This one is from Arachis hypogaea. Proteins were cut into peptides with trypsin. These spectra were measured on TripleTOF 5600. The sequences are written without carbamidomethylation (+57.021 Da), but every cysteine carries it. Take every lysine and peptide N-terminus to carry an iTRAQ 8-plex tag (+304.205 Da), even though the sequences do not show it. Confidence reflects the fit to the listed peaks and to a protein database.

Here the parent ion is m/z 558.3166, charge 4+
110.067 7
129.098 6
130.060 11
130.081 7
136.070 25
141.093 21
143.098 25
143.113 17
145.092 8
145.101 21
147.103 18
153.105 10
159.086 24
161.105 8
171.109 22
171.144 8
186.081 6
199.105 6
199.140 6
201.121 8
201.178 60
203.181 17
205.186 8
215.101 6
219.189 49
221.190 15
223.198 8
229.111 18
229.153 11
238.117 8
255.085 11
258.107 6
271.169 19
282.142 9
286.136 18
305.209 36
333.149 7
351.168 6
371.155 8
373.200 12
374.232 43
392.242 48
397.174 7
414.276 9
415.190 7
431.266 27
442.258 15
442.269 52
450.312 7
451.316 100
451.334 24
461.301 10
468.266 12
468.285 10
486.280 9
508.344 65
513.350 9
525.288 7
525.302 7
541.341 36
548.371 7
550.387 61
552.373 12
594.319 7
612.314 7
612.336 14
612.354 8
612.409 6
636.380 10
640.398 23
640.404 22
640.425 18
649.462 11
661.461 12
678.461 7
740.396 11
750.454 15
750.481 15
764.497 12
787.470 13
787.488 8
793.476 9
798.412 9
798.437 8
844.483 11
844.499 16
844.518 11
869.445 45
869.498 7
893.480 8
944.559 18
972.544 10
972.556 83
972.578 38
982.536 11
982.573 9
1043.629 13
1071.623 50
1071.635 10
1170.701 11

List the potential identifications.
YGSWALVTGPTDGIGK
Est. probability: 99%

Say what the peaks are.
m/z 451.32: y_1
m/z 468.29: b_1
m/z 508.34: y_2
m/z 525.30: b_2
m/z 594.32: b_3-H2O
m/z 612.34: b_3
m/z 678.46: y_4
m/z 793.48: y_5
m/z 798.41: b_4
m/z 844.48: y_14-H2O(2+)
m/z 869.45: b_5
m/z 982.54: b_6
Likely also present: HVVFGQVVEGLDVVK, charge 4, m/z 559.09; its peaks: b_2 541.34, y_2 550.39, y_3 649.46, b_5 844.50, b_6 972.56, b_7 1071.64, b_8 1170.70